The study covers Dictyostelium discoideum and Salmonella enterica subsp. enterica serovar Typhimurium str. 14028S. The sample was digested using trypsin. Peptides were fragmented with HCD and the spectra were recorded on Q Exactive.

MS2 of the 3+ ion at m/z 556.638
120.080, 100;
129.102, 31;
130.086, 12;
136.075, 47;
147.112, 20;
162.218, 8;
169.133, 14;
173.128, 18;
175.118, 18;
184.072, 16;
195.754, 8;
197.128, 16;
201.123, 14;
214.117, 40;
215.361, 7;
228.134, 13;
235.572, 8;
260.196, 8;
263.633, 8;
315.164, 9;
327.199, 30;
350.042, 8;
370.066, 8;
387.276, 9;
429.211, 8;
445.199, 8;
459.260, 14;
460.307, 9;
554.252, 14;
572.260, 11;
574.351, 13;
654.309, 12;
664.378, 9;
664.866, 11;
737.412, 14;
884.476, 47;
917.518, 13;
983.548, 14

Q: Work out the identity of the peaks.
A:
147.112: y1 +K
260.196: y2 +I
460.307: y4 +SL
574.351: y5 +N
737.412: y6 +Y
884.476: y7 +F
983.548: y8 +V
228.134: b2 +LN
572.260: b5 +ENT
129.102: y1-H2O
130.086: y1-NH3
554.252: b5-H2O
173.128: int. SL-CO
201.123: int. SL
315.164: int. NSL
120.080: immonium F
136.075: immonium Y

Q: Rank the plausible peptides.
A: LNENTLVFYNSLIK
Probability correct: 99%

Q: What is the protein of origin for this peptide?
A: Protein SEY1 homolog (DDB_0206311, Q54W90, Dictyostelium discoideum), residues 486 to 499.

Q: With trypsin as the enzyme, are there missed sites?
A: There are none.